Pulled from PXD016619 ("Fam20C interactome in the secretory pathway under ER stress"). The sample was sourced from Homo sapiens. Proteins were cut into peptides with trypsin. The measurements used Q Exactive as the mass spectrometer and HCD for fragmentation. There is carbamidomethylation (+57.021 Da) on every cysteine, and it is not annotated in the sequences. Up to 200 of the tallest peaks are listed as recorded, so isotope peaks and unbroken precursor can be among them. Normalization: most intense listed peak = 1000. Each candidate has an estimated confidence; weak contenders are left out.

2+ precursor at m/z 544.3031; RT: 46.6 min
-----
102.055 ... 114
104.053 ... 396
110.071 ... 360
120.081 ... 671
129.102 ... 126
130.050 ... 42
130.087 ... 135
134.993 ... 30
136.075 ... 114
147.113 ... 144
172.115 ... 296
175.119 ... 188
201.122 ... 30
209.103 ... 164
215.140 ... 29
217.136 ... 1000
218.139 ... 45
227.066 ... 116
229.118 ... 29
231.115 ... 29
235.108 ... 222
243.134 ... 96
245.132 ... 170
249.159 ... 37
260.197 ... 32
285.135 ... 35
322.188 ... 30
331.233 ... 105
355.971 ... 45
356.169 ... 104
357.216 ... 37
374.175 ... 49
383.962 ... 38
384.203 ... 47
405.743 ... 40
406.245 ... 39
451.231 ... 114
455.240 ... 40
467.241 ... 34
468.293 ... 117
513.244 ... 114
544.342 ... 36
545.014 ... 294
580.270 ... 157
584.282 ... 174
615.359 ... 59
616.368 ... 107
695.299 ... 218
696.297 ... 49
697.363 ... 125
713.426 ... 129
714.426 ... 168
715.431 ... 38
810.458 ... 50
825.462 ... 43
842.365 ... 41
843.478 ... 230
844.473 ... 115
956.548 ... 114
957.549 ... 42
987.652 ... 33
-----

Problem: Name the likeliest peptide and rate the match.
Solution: MLEVFHAIK
Certainty: near certain

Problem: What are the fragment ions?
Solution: 102.055 -> E immonium, 104.053 -> M immonium, 110.071 -> H immonium, 120.081 -> F immonium, 129.102 -> y1-H2O, 130.087 -> y1-NH3, 147.113 -> y1, 201.122 -> EV-CO internal, 209.103 -> HA internal, 215.140 -> LE-CO internal, 217.136 -> a2, 218.139 -> a2 M+1, 229.118 -> EV internal, 243.134 -> LE internal, 245.132 -> b2, 260.197 -> y2, 285.135 -> FH internal, 322.188 -> HAI internal, 331.233 -> y3, 356.169 -> b3-H2O, 374.175 -> b3, 384.203 -> VFH internal, 455.240 -> VFHA internal, 468.293 -> y4, 513.244 -> EVFH internal, 615.359 -> y5, 714.426 -> y6, 715.431 -> y6 M+1, 825.462 -> y7-H2O, 843.478 -> y7, 956.548 -> y8, 957.549 -> y8 M+1